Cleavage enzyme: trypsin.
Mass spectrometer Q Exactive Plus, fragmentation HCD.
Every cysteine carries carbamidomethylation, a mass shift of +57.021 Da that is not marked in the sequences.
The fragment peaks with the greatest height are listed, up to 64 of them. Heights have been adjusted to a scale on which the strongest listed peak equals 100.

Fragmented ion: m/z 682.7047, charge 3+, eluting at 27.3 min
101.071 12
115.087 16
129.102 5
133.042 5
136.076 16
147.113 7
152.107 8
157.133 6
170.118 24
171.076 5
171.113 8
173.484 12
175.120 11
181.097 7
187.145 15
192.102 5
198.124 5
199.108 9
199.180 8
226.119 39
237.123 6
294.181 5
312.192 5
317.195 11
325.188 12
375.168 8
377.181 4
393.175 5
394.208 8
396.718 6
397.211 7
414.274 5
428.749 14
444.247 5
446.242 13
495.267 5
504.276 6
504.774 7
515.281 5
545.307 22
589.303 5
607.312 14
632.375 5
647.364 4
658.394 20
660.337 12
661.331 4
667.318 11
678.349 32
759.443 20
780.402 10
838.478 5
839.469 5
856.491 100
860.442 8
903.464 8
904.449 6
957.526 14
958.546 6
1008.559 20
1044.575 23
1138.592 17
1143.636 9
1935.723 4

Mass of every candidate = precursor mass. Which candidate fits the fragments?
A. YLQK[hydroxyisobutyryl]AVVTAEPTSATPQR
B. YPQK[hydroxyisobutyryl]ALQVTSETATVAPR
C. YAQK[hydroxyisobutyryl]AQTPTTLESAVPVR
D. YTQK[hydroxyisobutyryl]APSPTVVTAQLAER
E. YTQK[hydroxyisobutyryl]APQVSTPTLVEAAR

E = YTQK[hydroxyisobutyryl]APQVSTPTLVEAAR.

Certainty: 0.90
Labelled peaks:
175.120 y1 +R
317.195 y3 +AA
446.242 y4 +E
545.307 y5 +V
658.394 y6 +L
759.443 y7 +T
856.491 y8 +P
428.749 y8^2
957.526 y9 +T
1044.575 y10 +S
1143.636 y11 +V
393.175 b3 +YTQ
607.312 b4 +K[hydroxyisobutyryl]
678.349 b5 +A
903.464 b7 +PQ
838.478 y8-H2O
839.469 y8-NH3
375.168 b3-H2O
589.303 b4-H2O
660.337 b5-H2O
661.331 b5-NH3
237.123 a2
171.113 TP-CO internal
181.097 TP-H2O internal
198.124 PQ-CO internal
199.108 TP internal
226.119 PQ internal
294.181 PTL-H2O internal
312.192 PTL internal
325.188 PQV internal
444.247 TQK[hydroxyisobutyryl] internal
515.281 TQK[hydroxyisobutyryl]A internal
101.071 imm(Q)
136.076 imm(Y)